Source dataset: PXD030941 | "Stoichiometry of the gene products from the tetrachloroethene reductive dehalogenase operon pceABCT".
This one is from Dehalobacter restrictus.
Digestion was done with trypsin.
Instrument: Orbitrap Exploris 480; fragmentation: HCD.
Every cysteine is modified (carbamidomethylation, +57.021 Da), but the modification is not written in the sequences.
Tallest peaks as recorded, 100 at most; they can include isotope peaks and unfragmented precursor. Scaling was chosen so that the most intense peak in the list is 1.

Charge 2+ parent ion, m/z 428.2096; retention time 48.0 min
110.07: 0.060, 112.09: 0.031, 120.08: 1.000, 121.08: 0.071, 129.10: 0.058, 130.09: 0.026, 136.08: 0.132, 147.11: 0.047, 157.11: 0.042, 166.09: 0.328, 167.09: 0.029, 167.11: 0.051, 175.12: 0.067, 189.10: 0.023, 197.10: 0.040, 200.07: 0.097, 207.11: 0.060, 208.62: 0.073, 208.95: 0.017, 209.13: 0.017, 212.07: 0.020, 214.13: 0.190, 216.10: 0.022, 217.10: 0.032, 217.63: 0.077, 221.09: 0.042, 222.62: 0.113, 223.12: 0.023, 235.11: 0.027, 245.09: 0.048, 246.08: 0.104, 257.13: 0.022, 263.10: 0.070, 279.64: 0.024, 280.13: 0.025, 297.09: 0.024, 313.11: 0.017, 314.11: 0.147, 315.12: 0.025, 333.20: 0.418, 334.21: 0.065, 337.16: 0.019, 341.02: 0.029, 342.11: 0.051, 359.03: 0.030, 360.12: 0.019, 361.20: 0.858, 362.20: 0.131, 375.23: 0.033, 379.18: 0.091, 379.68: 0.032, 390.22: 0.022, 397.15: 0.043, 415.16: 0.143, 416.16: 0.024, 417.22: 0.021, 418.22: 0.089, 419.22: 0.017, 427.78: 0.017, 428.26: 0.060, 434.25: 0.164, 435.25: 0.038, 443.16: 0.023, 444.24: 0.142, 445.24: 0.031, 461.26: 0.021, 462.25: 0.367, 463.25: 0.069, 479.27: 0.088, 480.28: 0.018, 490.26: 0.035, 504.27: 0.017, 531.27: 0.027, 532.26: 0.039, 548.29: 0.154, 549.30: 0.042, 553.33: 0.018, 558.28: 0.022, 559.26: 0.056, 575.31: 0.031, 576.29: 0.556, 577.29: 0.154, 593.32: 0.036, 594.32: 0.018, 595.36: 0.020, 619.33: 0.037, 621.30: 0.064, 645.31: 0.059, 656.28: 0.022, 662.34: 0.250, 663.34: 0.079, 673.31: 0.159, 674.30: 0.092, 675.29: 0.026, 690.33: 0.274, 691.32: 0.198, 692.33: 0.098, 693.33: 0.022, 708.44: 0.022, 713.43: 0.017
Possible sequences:
* RGFTNNF (95%)
Chemical formula: C38H54N12O11; Precursor error: +1.3 ppm; Matched intensity: 66%; Cleavages seen: 5 of 6; Precursor neutral mass: 854.405 Da
Peak labels: 166.09 = y1, 280.13 = y2, 214.13 = b2, 361.20 = b3, 462.25 = b4, 576.29 = b5, 690.33 = b6, 263.10 = y2-NH3, 197.10 = b2-NH3, 444.24 = b4-H2O, 222.62 = b4-H2O++, 558.28 = b5-H2O, 559.26 = b5-NH3, 279.64 = b5-H2O++, 673.31 = b6-NH3, 337.16 = b6-NH3++, 333.20 = a3, 434.25 = a4, 548.29 = a5, 662.34 = a6, 216.10 = int. TN, 112.09 = imm(R-NH3), 120.08 = imm(F), 121.08 = imm(F) 13C, 167.09 = y1 13C, 223.12 = b4-H2O++ 13C, 334.21 = a3 13C, 362.20 = b3 13C, 435.25 = a4 13C, 445.24 = b4-H2O 13C, 463.25 = b4 13C, 549.30 = a5 13C, 577.29 = b5 13C, 663.34 = a6 13C